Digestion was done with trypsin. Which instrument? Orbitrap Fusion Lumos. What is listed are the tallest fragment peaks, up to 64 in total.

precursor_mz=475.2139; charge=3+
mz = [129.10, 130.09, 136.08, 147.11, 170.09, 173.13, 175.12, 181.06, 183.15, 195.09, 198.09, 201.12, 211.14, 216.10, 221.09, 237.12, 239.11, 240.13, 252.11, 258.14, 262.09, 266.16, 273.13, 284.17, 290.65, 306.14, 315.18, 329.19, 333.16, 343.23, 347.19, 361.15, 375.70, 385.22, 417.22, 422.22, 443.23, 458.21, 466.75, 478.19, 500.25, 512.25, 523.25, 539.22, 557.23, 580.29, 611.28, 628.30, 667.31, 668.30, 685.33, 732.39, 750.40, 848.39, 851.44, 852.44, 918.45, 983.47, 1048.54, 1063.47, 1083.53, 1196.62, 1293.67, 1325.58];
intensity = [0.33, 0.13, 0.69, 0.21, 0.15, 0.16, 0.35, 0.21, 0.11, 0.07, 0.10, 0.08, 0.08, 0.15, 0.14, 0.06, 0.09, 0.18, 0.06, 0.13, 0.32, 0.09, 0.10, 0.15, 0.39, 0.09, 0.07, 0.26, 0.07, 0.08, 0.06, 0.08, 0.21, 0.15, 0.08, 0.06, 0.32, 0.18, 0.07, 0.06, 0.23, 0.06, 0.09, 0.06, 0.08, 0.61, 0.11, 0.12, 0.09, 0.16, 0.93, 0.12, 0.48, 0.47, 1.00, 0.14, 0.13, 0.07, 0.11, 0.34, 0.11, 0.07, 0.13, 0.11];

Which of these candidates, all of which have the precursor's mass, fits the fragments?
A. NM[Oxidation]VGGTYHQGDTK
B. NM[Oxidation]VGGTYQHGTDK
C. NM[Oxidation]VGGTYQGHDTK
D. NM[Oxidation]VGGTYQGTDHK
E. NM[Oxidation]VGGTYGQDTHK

E; NM[Oxidation]VGGTYGQDTHK. Matched b and y ions per candidate: 6 for A, 6 for B, 7 for C, 8 for D and 10 for E.

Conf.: 99%
Peak identities: 129.10 -> y1-H2O; 130.09 -> y1-NH3; 136.08 -> immonium Y; 147.11 -> y1; 198.09 -> b2-CH4SO; 216.10 -> internal GGT; 262.09 -> b2; 266.16 -> y2-H2O; 284.17 -> y2; 306.14 -> y5-NH3++; 333.16 -> a3; 361.15 -> b3; 385.22 -> y3; 500.25 -> y4; 512.25 -> b6-CH4SO; 611.28 -> y5-NH3; 628.30 -> y5; 667.31 -> y6-H2O; 668.30 -> y6-NH3; 685.33 -> y6; 848.39 -> y7; 1063.47 -> y10